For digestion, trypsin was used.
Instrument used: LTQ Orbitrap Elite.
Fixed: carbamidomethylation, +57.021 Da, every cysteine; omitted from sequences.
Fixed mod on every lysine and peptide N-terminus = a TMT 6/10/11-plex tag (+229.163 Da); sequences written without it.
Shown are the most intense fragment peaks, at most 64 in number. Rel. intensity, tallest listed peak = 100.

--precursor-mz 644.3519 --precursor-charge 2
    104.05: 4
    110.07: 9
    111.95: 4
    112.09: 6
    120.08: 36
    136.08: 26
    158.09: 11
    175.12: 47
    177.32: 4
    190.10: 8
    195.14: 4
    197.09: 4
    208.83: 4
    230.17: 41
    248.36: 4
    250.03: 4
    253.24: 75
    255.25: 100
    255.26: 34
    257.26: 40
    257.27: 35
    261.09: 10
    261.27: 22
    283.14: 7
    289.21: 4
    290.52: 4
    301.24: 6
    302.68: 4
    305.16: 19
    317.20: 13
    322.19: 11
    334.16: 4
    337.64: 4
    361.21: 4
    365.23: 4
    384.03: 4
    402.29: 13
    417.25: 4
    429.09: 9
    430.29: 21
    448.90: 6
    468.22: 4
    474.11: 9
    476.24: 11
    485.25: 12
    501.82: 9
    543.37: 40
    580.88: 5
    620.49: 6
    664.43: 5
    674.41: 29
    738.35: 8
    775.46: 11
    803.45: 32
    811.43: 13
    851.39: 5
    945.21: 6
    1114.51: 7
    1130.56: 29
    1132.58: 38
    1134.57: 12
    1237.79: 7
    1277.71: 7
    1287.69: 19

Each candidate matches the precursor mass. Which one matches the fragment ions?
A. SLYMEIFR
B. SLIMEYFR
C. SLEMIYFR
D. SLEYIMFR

B

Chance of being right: 99%
Ion assignments:
175.12	y1
322.19	y2
485.25	y3
317.20	b1
430.29	b2
543.37	b3
674.41	b4
803.45	b5
158.09	y1-NH3
305.16	y2-NH3
468.22	y3-NH3
289.21	a1
402.29	a2
775.46	a5
1287.69	prec
104.05	immonium M
112.09	immonium R-NH3
120.08	immonium F
136.08	immonium Y
230.17	cleaved tag